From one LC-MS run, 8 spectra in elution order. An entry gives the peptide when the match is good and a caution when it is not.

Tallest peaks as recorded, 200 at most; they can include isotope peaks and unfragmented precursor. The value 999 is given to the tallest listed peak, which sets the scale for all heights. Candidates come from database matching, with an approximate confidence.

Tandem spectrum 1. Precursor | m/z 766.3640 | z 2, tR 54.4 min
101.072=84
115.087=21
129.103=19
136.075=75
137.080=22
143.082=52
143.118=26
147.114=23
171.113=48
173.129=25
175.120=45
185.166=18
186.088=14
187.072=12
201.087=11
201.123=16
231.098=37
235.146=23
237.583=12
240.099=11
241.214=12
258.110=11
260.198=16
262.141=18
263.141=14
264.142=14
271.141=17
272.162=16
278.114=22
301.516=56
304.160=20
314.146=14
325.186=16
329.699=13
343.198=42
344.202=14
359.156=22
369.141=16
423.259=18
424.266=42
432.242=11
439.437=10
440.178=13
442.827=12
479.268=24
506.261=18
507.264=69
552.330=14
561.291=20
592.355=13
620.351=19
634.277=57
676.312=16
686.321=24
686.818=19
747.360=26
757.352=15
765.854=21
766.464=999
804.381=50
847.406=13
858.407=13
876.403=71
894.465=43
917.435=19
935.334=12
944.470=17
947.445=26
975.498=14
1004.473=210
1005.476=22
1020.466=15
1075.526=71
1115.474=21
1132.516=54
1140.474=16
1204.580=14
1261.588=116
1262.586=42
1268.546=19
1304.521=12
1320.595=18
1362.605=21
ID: AAQGEASIQDEAVDK [near certain, 99%]
Calculated mass: 1530.7162 Da; Matched intensity: 29%; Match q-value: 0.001; Taxon: Gallus gallus
Identified fragments: 101.07 is immonium Q; 115.09 is a2; 129.10 is y1-H2O; 143.08 is b2; 147.11 is y1; 240.10 is int(GEA-H2O); 258.11 is int(GEA); 262.14 is y2; 271.14 is b3; 272.16 is int(ASI); 343.20 is y3-H2O; 344.20 is y3-H2O 13C; 432.24 is y4; 440.18 is b5-NH3; 561.29 is y5; 676.31 is y6; 686.32 is y13-H2O 2+; 686.82 is y13-H2O 2+ 13C; 757.35 is prec-H2O 2+; 804.38 is y7; 1004.47 is y9; 1005.48 is y9 13C; 1075.53 is y10; 1204.58 is y11; 1261.59 is y12; 1262.59 is y12 13C

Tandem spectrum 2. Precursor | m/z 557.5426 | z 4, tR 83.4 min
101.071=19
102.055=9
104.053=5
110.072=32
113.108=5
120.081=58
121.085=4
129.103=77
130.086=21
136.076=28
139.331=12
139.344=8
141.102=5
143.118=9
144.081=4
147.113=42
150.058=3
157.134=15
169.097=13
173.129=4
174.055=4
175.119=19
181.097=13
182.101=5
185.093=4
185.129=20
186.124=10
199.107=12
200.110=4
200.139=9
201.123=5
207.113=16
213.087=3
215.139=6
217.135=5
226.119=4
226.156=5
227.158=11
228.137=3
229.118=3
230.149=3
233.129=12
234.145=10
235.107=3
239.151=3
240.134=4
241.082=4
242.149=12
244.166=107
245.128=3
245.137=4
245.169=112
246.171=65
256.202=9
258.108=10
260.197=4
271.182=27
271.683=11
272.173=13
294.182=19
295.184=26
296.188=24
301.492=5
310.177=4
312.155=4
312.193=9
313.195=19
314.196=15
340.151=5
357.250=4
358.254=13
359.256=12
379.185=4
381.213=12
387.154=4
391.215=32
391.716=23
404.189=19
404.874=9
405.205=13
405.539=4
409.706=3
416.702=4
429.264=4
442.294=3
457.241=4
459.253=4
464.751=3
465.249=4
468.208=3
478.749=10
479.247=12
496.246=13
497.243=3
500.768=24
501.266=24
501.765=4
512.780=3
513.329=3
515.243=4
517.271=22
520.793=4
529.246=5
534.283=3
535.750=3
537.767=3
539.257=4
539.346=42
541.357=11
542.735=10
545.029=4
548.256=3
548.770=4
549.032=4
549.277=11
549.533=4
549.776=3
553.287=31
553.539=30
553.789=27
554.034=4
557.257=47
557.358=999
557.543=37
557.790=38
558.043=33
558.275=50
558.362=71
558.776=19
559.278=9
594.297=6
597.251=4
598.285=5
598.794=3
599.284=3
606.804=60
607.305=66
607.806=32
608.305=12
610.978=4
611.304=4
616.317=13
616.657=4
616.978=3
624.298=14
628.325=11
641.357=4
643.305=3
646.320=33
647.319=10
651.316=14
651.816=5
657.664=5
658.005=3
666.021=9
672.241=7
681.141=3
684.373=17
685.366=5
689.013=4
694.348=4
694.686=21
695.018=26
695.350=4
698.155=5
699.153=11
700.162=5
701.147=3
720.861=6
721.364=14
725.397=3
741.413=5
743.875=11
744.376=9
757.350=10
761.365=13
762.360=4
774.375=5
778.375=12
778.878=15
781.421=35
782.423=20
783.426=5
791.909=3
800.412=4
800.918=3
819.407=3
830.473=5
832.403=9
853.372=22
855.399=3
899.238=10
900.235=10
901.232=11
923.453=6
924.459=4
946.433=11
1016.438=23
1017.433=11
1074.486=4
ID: KQEELLK[Carbamidomethyl]NIQNAHQDFSK [very likely, 85%]
Calculated mass: 2226.1393 Da; Matched intensity: 19%; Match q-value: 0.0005; Taxon: Gallus gallus
Identified fragments: 101.07 is immonium Q; 102.06 is immonium E; 110.07 is immonium H; 120.08 is immonium F; 121.09 is immonium F 13C; 129.10 is y1-H2O; 130.09 is y1-NH3; 147.11 is y1; 185.09 is b3-NH3 2+; 234.15 is y2; 239.15 is b2-H2O; 240.13 is b2-NH3; 381.21 is y3; 416.70 is y7 2+; 496.25 is y4; 497.24 is b4-H2O; 515.24 is b4; 520.79 is b8 2+; 529.25 is y9-NH3 2+; 553.29 is prec-NH3 4+; 553.54 is prec-NH3 4+ 13C; 553.79 is prec-NH3 4+ 13C2; 554.03 is prec-NH3 4+ 13C3; 557.54 is prec 4+; 557.79 is prec 4+ 13C; 558.04 is prec 4+ 13C2; 594.30 is y10 2+; 611.30 is b5-NH3; 616.32 is b15 3+; 616.66 is b15 3+ 13C; 624.30 is y5; 628.33 is b5; 641.36 is b10 2+; 651.32 is y11 2+; 651.82 is y11 2+ 13C; 657.66 is y16 3+; 694.35 is b17 3+; 725.40 is b12-NH3 2+; 741.41 is b6; 743.88 is y12 2+; 744.38 is y12 2+ 13C; 761.37 is y6; 791.91 is y13-NH3 2+; 800.41 is y13 2+; 800.92 is y13 2+ 13C; 832.40 is y7; 946.43 is y8; 1074.49 is y9

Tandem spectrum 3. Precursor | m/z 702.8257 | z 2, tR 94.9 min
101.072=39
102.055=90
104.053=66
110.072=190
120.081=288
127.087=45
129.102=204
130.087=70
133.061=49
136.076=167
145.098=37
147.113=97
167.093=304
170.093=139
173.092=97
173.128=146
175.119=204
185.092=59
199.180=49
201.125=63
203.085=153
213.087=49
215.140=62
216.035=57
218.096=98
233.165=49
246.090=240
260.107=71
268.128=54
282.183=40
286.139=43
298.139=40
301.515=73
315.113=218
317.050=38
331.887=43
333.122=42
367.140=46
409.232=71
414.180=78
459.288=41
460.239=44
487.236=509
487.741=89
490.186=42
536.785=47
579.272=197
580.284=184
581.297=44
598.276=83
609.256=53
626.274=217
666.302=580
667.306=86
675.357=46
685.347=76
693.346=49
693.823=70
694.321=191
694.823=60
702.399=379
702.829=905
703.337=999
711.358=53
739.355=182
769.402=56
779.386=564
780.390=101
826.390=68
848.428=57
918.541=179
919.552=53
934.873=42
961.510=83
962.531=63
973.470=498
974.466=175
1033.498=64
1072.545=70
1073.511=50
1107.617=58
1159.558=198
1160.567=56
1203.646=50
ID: NMSVH[Carbamidomethyl]LSPC[Carbamidomethyl]FR [very likely, 90%]
Calculated mass: 1403.6438 Da; Matched intensity: 67%; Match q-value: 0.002
Identified fragments: 104.05 is immonium M; 110.07 is immonium H; 120.08 is immonium F; 173.13 is int(LS-CO); 175.12 is y1; 185.09 is int(SP); 201.13 is int(LS); 218.10 is a2; 246.09 is b2; 315.11 is b3-H2O; 333.12 is b3; 414.18 is b4-H2O; 487.24 is y7 2+; 487.74 is y7 2+ 13C; 579.27 is y4; 580.28 is y9 2+; 598.28 is a5; 626.27 is b5; 666.30 is y5; 667.31 is y5 13C; 693.82 is prec-H2O 2+; 694.32 is prec-NH3 2+; 694.82 is prec-NH3 2+ 13C; 702.83 is prec 2+; 703.34 is prec 2+ 13C; 711.36 is a6; 739.36 is b6; 779.39 is y6; 780.39 is y6 13C; 826.39 is b7; 973.47 is y7; 974.47 is y7 13C; 1072.55 is y8; 1159.56 is y9; 1160.57 is y9 13C

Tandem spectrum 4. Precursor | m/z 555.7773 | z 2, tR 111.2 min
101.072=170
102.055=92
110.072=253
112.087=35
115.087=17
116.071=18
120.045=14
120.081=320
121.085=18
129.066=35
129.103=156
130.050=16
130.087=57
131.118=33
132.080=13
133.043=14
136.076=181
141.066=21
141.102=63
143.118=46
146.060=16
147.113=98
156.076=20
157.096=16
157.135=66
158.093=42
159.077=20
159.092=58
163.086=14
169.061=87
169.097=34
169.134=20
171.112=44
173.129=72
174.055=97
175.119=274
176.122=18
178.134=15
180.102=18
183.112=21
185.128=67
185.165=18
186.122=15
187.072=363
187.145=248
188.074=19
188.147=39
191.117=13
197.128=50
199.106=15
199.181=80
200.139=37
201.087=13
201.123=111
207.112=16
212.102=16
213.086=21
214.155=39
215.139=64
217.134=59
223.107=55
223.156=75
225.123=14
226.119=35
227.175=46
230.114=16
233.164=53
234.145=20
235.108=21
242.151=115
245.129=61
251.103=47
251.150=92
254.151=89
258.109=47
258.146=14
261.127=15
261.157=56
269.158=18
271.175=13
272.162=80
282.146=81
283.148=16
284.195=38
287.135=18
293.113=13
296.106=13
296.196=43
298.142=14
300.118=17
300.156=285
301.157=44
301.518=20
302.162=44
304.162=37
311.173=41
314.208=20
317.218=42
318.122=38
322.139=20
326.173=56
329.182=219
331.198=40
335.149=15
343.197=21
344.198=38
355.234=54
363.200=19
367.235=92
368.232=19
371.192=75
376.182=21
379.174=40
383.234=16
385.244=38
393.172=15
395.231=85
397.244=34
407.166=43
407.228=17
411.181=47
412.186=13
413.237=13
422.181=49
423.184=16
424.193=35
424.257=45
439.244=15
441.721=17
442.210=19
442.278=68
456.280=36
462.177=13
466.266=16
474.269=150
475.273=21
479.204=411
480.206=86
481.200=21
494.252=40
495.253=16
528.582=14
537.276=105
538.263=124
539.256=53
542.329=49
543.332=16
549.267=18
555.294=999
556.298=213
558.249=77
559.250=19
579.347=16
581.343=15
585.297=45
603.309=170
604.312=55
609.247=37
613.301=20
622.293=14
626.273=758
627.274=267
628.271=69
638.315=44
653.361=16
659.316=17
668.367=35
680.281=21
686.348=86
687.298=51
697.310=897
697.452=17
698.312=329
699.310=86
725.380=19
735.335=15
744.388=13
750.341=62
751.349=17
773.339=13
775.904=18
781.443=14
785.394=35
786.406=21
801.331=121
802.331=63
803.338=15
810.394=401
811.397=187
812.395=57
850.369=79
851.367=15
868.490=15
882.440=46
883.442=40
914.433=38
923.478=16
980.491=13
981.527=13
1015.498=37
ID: EGLLAFGSC[Carbamidomethyl]R isolated at M+1 [near certain, 99%]
Calculated mass: 1108.5335 Da; Matched intensity: 44%; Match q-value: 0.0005; Taxon: Gallus gallus
Identified fragments: 102.06 is a1; 112.09 is immonium R-NH3; 120.08 is immonium F; 121.09 is immonium F 13C; 133.04 is immonium C(cam); 143.12 is int(GL-CO); 157.14 is int(LA-CO); 158.09 is y1-NH3; 159.08 is a2; 169.06 is b2-H2O; 171.11 is int(GL); 175.12 is y1; 176.12 is y1 13C; 185.13 is int(LA); 187.07 is b2; 188.07 is b2 13C; 199.18 is int(LL-CO); 227.18 is int(LL); 272.16 is a3; 282.15 is b3-H2O; 283.15 is b3-H2O 13C; 284.20 is int(GLL); 300.16 is b3; 301.16 is b3 13C; 318.12 is y2-NH3; 335.15 is y2; 355.23 is int(GLLA); 385.24 is a4; 395.23 is b4-H2O; 413.24 is b4; 422.18 is y3; 423.18 is y3 13C; 462.18 is y4-NH3; 466.27 is b5-H2O; 479.20 is y4; 480.21 is y4 13C; 609.25 is y5-NH3; 626.27 is y5; 627.27 is y5 13C; 680.28 is y6-NH3; 697.31 is y6; 698.31 is y6 13C; 699.31 is y6 13C2; 810.39 is y7; 811.40 is y7 13C; 812.40 is y7 13C2; 923.48 is y8; 980.49 is y9

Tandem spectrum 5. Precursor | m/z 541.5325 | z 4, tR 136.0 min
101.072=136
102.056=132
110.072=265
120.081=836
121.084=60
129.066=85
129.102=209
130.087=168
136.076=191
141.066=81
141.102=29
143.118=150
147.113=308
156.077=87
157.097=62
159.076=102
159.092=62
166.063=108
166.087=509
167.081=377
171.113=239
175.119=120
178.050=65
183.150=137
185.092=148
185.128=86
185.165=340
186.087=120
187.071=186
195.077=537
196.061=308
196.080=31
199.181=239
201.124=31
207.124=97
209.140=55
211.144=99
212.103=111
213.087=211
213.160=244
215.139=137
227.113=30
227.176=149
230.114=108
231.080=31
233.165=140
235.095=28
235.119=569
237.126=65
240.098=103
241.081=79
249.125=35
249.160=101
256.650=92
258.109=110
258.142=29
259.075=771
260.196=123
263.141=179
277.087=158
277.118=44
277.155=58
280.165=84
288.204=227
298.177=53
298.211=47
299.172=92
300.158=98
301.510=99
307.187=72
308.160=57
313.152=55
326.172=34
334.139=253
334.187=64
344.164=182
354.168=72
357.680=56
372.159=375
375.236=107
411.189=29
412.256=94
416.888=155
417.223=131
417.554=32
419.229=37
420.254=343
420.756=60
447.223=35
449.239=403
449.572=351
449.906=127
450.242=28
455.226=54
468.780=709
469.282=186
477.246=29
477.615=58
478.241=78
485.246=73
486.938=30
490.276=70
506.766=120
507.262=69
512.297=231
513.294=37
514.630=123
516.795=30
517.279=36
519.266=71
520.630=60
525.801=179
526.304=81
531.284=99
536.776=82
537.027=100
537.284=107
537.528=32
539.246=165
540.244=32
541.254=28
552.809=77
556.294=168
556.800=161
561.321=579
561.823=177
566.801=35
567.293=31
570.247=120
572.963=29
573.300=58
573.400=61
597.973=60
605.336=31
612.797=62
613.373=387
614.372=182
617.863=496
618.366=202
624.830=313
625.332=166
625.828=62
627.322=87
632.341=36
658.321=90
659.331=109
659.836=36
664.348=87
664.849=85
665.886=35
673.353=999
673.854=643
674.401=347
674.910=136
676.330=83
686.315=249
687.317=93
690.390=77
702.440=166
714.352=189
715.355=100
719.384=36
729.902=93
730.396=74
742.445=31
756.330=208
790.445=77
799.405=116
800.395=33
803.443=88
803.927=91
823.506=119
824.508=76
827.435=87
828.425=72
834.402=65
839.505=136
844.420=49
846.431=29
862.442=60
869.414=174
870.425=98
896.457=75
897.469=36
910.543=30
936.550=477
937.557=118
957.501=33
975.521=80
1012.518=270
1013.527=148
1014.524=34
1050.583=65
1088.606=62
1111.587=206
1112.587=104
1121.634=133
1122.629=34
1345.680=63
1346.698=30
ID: QELGEFIPHVGQLSDHSIR isolated at M+1 [near certain, 99%]
Calculated mass: 2161.0916 Da; Matched intensity: 36%; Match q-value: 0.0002; Taxon: Gallus gallus
Identified fragments: 101.07 is a1; 102.06 is immonium E; 110.07 is immonium H; 120.08 is immonium F; 121.08 is immonium F 13C; 175.12 is y1; 230.11 is a2; 240.10 is b2-H2O; 241.08 is b2-NH3; 256.65 is y4 2+; 258.11 is b2; 288.20 is y2; 299.17 is int(GQL); 300.16 is int(ELG); 334.14 is int(GEF); 334.19 is int(PHV); 354.17 is b3-NH3; 357.68 is y6 2+; 375.24 is y3; 411.19 is b4-NH3; 416.89 is y11 3+; 417.22 is y11 3+ 13C; 417.55 is y11 3+ 13C2; 447.22 is int(LGEF); 449.24 is y12 3+; 449.57 is y12 3+ 13C; 449.91 is y12 3+ 13C2; 450.24 is y12 3+ 13C3; 486.94 is y13 3+; 506.77 is y9 2+; 512.30 is y4; 519.27 is int(PHVGQ); 536.78 is prec-H2O 4+; 537.03 is prec-NH3 4+; 539.25 is b5-H2O; 540.24 is b5-H2O 13C; 556.29 is y10 2+; 556.80 is y10 2+ 13C; 566.80 is b10-H2O 2+; 567.29 is b10-NH3 2+; 597.97 is y16 3+; 624.83 is y11 2+; 625.33 is y11 2+ 13C; 625.83 is y11 2+ 13C2; 627.32 is y5; 659.33 is b12-H2O 2+; 659.84 is b12-H2O 2+ 13C; 664.35 is y12-H2O 2+; 664.85 is y12-H2O 2+ 13C; 673.35 is y12 2+; 673.85 is y12 2+ 13C; 686.32 is b6-H2O; 687.32 is b6-H2O 13C; 714.35 is y6; 715.36 is y6 13C; 729.90 is y13 2+; 799.41 is b7-H2O; 800.40 is b7-NH3; 827.44 is y7; 896.46 is y16 2+; 1012.52 is y9; 1013.53 is y9 13C; 1014.52 is y9 13C2; 1111.59 is y10; 1112.59 is y10 13C; 1345.68 is y12

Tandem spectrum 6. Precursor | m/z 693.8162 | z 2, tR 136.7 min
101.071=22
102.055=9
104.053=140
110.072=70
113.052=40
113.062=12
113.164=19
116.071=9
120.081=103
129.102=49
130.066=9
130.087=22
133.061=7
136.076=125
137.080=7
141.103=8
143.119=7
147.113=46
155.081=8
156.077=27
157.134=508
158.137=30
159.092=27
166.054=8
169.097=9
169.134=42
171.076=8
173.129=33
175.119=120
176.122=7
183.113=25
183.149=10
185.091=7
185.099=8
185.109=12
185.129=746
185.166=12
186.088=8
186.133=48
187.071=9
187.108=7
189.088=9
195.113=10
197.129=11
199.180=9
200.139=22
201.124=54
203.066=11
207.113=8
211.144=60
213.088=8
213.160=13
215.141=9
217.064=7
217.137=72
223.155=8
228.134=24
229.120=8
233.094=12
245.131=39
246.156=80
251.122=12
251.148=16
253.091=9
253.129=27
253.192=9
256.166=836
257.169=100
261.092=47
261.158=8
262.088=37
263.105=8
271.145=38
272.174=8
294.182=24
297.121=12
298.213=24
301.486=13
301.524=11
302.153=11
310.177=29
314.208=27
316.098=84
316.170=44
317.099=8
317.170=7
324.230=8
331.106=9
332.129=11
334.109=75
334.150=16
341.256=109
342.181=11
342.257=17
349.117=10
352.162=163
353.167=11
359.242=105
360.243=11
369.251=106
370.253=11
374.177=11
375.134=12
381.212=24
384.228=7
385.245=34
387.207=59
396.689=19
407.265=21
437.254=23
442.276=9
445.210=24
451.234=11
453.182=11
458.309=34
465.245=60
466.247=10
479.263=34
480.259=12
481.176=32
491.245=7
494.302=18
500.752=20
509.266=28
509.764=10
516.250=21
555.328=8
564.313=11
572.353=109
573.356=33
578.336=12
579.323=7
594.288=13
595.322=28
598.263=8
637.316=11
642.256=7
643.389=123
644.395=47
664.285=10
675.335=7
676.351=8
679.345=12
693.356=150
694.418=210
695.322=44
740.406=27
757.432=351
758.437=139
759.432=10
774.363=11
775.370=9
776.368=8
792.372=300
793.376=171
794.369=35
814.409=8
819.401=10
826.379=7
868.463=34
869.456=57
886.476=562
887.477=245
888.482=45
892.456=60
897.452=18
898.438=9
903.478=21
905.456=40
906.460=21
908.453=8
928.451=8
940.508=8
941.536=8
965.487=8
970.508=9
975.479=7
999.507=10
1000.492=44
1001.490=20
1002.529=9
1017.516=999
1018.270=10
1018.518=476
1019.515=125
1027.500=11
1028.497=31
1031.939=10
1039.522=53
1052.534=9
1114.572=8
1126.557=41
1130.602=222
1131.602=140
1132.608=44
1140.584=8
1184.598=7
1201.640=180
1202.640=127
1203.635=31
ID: DSMFLPPC[Carbamidomethyl]SFGK isolated at M+1 [toss-up, 40%]
Identified fragments: 104.05 is immonium M; 120.08 is immonium F; 129.10 is y1-H2O; 130.09 is y1-NH3; 147.11 is y1; 187.11 is y2-NH3; 203.07 is b2; 316.10 is b3-H2O; 317.10 is b3-H2O 13C; 334.11 is b3; 396.69 is y7 2+; 453.18 is a4; 481.18 is b4; 598.26 is y5; 774.36 is y7-H2O; 775.37 is y7-H2O 13C; 776.37 is y7-H2O 13C2; 792.37 is y7; 793.38 is y7 13C; 905.46 is y8; 906.46 is y8 13C; 1052.53 is y9

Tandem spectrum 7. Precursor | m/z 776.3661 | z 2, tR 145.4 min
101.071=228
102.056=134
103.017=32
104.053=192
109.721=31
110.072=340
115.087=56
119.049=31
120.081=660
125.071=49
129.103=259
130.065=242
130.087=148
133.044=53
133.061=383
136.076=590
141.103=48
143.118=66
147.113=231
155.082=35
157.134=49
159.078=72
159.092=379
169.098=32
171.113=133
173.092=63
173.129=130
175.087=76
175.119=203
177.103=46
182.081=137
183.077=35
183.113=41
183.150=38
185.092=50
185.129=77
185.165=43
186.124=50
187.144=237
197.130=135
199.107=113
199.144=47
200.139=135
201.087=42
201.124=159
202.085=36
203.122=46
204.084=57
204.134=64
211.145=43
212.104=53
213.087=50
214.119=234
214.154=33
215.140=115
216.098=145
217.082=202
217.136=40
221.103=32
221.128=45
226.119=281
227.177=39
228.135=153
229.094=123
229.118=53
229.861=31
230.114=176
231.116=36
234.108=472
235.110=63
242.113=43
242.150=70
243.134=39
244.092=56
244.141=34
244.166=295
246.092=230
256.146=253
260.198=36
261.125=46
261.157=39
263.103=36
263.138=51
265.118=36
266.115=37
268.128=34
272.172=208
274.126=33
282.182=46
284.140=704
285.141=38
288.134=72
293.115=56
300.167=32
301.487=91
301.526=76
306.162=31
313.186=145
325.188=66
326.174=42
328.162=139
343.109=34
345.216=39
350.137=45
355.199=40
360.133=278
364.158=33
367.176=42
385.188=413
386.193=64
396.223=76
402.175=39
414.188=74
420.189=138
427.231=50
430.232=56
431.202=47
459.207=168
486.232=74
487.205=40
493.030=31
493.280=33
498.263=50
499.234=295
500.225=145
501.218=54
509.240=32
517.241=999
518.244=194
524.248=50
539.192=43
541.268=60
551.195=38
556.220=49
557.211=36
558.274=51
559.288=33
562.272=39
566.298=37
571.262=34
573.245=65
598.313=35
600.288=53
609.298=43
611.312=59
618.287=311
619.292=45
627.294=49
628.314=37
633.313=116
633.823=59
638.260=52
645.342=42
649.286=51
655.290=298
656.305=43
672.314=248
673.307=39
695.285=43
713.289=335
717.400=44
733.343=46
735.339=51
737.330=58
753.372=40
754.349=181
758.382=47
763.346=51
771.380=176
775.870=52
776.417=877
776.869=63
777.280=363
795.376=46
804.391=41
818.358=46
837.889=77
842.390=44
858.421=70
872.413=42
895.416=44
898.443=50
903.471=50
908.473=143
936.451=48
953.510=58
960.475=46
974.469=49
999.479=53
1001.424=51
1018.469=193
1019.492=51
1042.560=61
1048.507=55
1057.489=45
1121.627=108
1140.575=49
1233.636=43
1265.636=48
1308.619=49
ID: MNNVNVVYTPWTN [near certain, 99%]
Calculated mass: 1550.7188 Da; Matched intensity: 34%; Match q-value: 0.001; Taxon: Gallus gallus
Identified fragments: 104.05 is immonium M; 133.06 is y1; 136.08 is immonium Y; 159.09 is immonium W; 216.10 is y2-H2O; 217.08 is y2-NH3; 234.11 is y2; 235.11 is y2 13C; 246.09 is b2; 313.19 is int(VNV); 328.16 is int(NNV); 343.11 is b3-NH3; 360.13 is b3; 367.18 is int(TPW-H2O); 385.19 is int(TPW); 386.19 is int(TPW) 13C; 402.18 is y3-H2O; 420.19 is y3; 427.23 is int(NVNV); 459.21 is b4; 486.23 is int(TPWT); 499.23 is y4-H2O; 517.24 is y4; 518.24 is y4 13C; 556.22 is b5-NH3; 573.25 is b5; 618.29 is y5; 619.29 is y5 13C; 655.29 is b6-NH3; 672.31 is b6; 753.37 is b7-H2O; 754.35 is b7-NH3; 763.35 is y6-H2O; 771.38 is b7; 1018.47 is b9-NH3

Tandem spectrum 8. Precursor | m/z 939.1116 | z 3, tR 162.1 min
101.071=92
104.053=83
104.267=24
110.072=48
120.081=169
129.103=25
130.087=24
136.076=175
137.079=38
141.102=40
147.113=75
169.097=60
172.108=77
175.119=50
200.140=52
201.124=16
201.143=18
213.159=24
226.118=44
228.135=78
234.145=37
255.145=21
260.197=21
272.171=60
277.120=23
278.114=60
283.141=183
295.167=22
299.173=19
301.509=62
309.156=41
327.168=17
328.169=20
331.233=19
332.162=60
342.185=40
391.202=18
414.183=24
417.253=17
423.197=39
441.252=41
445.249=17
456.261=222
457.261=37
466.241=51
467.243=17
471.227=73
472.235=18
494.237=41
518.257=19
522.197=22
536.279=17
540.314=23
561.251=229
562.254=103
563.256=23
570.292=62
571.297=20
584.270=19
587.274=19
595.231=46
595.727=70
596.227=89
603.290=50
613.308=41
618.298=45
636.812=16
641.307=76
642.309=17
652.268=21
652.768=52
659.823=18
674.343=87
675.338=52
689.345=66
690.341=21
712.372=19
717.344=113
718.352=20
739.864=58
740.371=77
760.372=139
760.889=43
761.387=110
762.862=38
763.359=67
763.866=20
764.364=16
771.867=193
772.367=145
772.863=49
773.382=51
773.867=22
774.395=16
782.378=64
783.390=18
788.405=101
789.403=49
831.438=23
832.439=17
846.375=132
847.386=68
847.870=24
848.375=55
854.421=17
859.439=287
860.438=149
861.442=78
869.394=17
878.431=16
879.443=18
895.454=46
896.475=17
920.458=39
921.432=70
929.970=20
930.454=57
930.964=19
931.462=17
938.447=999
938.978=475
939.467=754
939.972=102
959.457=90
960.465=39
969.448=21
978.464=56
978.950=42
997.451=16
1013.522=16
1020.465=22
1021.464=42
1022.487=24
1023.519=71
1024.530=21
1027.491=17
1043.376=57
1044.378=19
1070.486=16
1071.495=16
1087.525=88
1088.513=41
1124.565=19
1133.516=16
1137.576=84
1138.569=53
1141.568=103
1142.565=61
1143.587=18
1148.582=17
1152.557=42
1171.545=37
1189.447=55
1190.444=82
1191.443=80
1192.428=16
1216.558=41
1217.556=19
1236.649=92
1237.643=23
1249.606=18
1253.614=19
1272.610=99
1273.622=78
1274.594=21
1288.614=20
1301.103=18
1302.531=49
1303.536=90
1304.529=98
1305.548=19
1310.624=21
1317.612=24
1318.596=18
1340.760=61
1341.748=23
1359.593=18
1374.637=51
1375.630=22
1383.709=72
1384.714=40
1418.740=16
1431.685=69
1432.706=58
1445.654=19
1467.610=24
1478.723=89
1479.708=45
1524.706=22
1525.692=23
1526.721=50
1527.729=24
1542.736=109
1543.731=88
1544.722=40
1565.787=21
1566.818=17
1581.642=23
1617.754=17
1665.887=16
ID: VPMLEFAAPGQMPAGTEQLENM[Oxidation]PSPR isolated at M+1 [near certain, 99%]
Calculated mass: 2813.3187 Da; Matched intensity: 38%; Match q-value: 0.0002; Taxon: Gallus gallus
Identified fragments: 101.07 is immonium Q; 104.05 is immonium M; 120.08 is immonium F; 175.12 is y1; 226.12 is int(APG); 255.15 is y2-NH3; 272.17 is y2; 283.14 is int(PGQ); 327.17 is int(PAGT); 328.17 is b3; 342.19 is int(PML); 414.18 is int(PGQM); 441.25 is b4; 456.26 is y4; 457.26 is y4 13C; 471.23 is y8-H2O 2+; 570.29 is b5; 571.30 is b5 13C; 584.27 is int(PAGTEQ); 603.29 is y5; 618.30 is int(PMLEF); 717.34 is y6; 718.35 is y6 13C; 739.86 is y14-CH4SO 2+; 740.37 is y14-CH4SO 2+ 13C; 762.86 is y14-H2O 2+; 763.36 is y14-NH3 2+; 763.87 is y14-NH3 2+ 13C; 764.36 is y14-NH3 2+ 13C2; 771.87 is y14 2+; 772.37 is y14 2+ 13C; 772.86 is y14 2+ 13C2; 782.38 is y7-CH4SO; 788.41 is b7; 789.40 is b7 13C; 831.44 is a8; 832.44 is a8 13C; 846.38 is y7; 847.39 is y7 13C; 859.44 is b8; 860.44 is b8 13C; 861.44 is b8 13C2; 959.46 is y8; 960.47 is y8 13C; 969.45 is y18-H2O 2+; 978.46 is y18 2+; 1013.52 is b10; 1023.52 is y9-CH4SO; 1024.53 is y9-CH4SO 13C; 1070.49 is y9-NH3; 1071.50 is y9-NH3 13C; 1087.53 is y9; 1124.57 is b11-NH3; 1141.57 is b11; 1142.57 is b11 13C; 1216.56 is y10; 1217.56 is y10 13C; 1253.61 is y11-CH4SO; 1272.61 is b12; 1273.62 is b12 13C; 1301.10 is y24-NH3 2+; 1317.61 is y11; 1374.64 is y12; 1375.63 is y12 13C; 1445.65 is y13; 1478.72 is y14-CH4SO; 1479.71 is b15-H2O; 1524.71 is y14-H2O; 1542.74 is y14; 1543.73 is y14 13C; 1544.72 is y14 13C2

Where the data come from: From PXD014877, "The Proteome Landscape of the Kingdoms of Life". Sample details: organism: Gallus gallus; fraction: high-pH fraction 7. Digestion: trypsin. Mass spectrometer: Q Exactive. Fragmentation method: HCD.